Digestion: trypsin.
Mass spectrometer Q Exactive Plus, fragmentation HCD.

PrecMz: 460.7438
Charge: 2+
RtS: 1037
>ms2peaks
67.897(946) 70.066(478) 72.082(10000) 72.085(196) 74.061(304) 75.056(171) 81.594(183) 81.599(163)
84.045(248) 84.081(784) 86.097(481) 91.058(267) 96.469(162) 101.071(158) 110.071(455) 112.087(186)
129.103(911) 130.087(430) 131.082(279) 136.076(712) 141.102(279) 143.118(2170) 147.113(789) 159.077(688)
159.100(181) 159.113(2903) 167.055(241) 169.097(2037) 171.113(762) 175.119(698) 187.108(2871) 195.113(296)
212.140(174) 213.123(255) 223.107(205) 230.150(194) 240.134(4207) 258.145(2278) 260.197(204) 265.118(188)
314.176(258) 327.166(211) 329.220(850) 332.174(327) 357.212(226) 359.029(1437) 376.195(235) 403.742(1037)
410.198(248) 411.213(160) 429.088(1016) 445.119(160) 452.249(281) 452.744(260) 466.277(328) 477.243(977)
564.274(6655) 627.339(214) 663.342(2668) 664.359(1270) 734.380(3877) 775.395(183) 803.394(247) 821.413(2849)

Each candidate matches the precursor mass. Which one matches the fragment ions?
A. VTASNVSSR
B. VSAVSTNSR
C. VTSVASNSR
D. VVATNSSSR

B
Matched fragment ions of the b and y series: 3 for A, 12 for B, 4 for C and 3 for D.

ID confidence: 99%
Ions assigned:
  72.082 immonium V
  564.274 y(5)
  240.134 b(3)-H2O
  734.380 y(7)
  159.113 a(2)
  187.108 b(2)
  821.413 y(8)
  663.342 y(6)
  258.145 b(3)
  143.118 int AV-CO
  169.097 b(2)-H2O
  477.243 y(4)
  329.220 a(4)
  171.113 int AV
  175.119 y(1)
  159.077 int SA
  332.174 y(6)++
  74.061 immonium T
  131.082 int SA-CO
  803.394 y(8)-H2O
  376.195 y(3)
  357.212 b(4)
  230.150 a(3)
  112.087 immonium R-NH3
  411.213 y(8)++